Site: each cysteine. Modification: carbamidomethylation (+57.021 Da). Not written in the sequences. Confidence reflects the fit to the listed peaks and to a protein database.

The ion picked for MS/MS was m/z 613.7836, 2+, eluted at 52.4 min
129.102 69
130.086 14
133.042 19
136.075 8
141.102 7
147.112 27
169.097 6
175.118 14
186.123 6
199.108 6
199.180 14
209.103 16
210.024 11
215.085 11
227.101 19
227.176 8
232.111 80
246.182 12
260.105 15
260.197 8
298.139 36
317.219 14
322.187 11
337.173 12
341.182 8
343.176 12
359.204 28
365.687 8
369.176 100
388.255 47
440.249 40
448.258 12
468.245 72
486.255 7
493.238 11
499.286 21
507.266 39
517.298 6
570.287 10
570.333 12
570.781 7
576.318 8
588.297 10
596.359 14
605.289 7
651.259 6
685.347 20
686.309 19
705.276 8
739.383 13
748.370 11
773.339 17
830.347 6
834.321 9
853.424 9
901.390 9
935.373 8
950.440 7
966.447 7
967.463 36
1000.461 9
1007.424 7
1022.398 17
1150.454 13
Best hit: CVNNYQGMLK 98%
Modified residues: only the fixed ones
Molecular formula: C51H83N15O16S2
Calculated monoisotopic mass: 1225.5584 Da
Error: -4.7 ppm
Matched intensity: 29%
Backbone bonds with an ion: 7 of 9
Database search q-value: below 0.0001
Neutral mass: 1225.553 Da
Order not fixed by the main ion series: C1-V2, G7-M8
Annotation: {"129.102": "y1-H2O", "130.086": "y1-NH3", "133.042": "a1", "136.075": "immonium Y", "147.112": "y1", "232.111": "a2", "260.105": "b2", "260.197": "y2", "448.258": "y4", "576.318": "y5", "651.259": "b5", "739.383": "y6", "853.424": "y7", "950.440": "y8-NH3", "967.463": "y8"}

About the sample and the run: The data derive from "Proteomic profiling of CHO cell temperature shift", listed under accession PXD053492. This sample is of Cricetulus griseus origin. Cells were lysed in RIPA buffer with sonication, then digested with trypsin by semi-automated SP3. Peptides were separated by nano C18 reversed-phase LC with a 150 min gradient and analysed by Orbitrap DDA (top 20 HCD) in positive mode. Conditions of this sample: strain: CHO-K1 (monoclonal antibody producing); material: cells; medium: SFM-II; treatment: temperature shift to 31 °C. For digestion, trypsin was used. Instrument used: Orbitrap Eclipse. Fragmentation used: HCD.